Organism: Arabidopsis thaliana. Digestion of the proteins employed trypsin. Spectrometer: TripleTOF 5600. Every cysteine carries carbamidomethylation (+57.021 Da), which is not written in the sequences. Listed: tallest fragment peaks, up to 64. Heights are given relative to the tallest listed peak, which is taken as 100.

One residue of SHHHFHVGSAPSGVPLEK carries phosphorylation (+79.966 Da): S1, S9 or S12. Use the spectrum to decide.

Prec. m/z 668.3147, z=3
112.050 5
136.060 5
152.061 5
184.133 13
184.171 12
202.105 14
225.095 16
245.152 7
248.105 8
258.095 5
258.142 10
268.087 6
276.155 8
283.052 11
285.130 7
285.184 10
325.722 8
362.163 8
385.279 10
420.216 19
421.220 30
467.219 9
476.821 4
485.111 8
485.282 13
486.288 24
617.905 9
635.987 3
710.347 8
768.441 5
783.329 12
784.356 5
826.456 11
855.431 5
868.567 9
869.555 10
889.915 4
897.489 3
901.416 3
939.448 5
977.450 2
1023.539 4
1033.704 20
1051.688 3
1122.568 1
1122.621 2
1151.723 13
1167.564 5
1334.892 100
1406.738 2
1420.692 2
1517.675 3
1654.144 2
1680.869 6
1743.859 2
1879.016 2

It is S9, and not S12, that fits y(8) at 826.456 and y(9) at 897.489. A modification at S9 accounts for b(2) at 225.095, b(3) at 362.163 and b(6) at 783.329, whereas one at S1 does not. site: S9 | peptide: SHHHFHVGS(ph)APSGVPLEK.

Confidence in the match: near certain, 98%
Matched peaks:
m/z 486.288: y(4)
m/z 225.095: b(2)
m/z 783.329: b(6)
m/z 826.456: y(8)
m/z 258.142: y(2)-H2O
m/z 276.155: y(2)
m/z 362.163: b(3)
m/z 710.347: b(14)-H3PO4^2
m/z 1680.869: y(16)-H3PO4
m/z 939.448: b(8)
m/z 1023.539: y(11)-H3PO4
m/z 889.915: y(16)^2
m/z 897.489: y(9)
m/z 1406.738: y(14)-H3PO4
m/z 1122.621: y(12)-H3PO4